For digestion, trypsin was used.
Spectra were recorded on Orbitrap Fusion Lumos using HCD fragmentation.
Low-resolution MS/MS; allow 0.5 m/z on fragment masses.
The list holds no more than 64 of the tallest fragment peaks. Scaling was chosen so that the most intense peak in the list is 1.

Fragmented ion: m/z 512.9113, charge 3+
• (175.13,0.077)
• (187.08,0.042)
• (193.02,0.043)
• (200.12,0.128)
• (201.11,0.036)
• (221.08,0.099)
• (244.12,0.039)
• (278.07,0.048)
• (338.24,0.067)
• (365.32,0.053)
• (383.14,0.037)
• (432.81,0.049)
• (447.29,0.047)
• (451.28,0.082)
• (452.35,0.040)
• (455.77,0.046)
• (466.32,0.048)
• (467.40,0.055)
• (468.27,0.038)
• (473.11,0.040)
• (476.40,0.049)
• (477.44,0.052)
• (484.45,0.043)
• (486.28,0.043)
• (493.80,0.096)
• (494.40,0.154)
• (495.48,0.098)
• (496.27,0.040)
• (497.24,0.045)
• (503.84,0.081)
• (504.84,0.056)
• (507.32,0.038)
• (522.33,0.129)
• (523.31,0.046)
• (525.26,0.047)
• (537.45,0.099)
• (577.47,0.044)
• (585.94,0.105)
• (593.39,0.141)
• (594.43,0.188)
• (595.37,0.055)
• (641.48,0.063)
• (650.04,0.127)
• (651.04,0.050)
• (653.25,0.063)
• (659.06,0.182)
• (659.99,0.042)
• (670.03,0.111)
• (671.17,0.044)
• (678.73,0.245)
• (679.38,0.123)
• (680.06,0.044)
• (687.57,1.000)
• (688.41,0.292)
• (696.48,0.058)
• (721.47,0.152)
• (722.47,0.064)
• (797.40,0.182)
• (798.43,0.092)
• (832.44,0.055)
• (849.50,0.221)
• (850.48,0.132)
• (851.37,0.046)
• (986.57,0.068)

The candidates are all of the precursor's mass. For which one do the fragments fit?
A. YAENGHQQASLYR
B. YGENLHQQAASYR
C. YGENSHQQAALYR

C, i.e. YGENSHQQAALYR.

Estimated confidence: 99%
Fragment matches: y_12++ (687.57); y_7 (849.50); y_10++ (594.43); y_11++ (659.06); y_6 (721.47); y_5 (593.39); y_7 isotope (850.48); y_4 (522.33); y_11-H2O++ (650.04); y_9++ (537.45); b_2 (221.08); y_8++ (493.80); y_3 (451.28); y_1 (175.13); y_8 (986.57); y_2 (338.24); y_6 isotope (722.47); y_7-NH3 (832.44); y_4 isotope (523.31)